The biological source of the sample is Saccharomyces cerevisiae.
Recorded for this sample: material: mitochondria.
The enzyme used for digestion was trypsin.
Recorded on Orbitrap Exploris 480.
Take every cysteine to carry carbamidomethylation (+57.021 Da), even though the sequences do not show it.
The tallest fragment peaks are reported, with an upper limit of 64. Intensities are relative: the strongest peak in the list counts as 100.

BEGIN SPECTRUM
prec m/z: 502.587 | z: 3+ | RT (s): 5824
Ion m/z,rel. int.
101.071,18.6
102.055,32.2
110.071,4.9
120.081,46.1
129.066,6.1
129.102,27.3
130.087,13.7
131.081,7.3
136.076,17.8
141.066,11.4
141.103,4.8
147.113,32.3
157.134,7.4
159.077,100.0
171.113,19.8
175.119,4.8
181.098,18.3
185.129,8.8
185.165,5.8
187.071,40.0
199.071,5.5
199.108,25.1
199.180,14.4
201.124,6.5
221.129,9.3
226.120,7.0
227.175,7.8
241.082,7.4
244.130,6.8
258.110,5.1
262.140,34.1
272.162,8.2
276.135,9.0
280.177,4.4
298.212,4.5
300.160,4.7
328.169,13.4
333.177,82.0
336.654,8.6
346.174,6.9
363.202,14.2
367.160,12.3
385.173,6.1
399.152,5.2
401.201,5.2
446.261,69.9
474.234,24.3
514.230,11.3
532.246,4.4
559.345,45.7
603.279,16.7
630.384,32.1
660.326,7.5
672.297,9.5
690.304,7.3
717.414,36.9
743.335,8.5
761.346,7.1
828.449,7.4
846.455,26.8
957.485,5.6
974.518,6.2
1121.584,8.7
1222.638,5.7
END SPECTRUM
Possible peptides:
1. DAPTFQESALIADK (high, 99%)
PTMs: none; Formula: C66H104N16O24; Bonds covered: 12 of 13; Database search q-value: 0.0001; Protein match: ATP synthase subunit gamma, mitochondrial (ATP3, P38077); Species: Saccharomyces cerevisiae; Precursor neutral mass: 1504.739 Da
Identified fragments: 101.071 Imm-Q, 102.055 Imm-E, 120.081 Imm-F, 129.102 y1-H2O, 130.087 y1-NH3, 147.113 y1, 157.134 internal AL-CO, 159.077 a2, 171.113 internal PT-CO, 181.098 internal PT-H2O, 185.129 internal AL, 187.071 b2, 199.108 internal PT, 199.180 internal LI-CO, 227.175 internal LI, 244.130 y2-H2O, 258.110 internal QE, 262.140 y2, 272.162 internal SAL, 276.135 internal FQ, 280.177 y5++, 298.212 internal ALI, 328.169 internal PTF-H2O, 333.177 y3, 346.174 internal PTF, 367.160 b4-H2O, 385.173 b4, 401.201 internal ESAL, 446.261 y4, 474.234 internal PTFQ, 514.230 b5-H2O, 532.246 b5, 559.345 y5, 603.279 internal PTFQE, 630.384 y6, 717.414 y7, 828.449 y8-H2O, 846.455 y8, 957.485 y9-NH3, 974.518 y9, 1121.584 y10, 1222.638 y11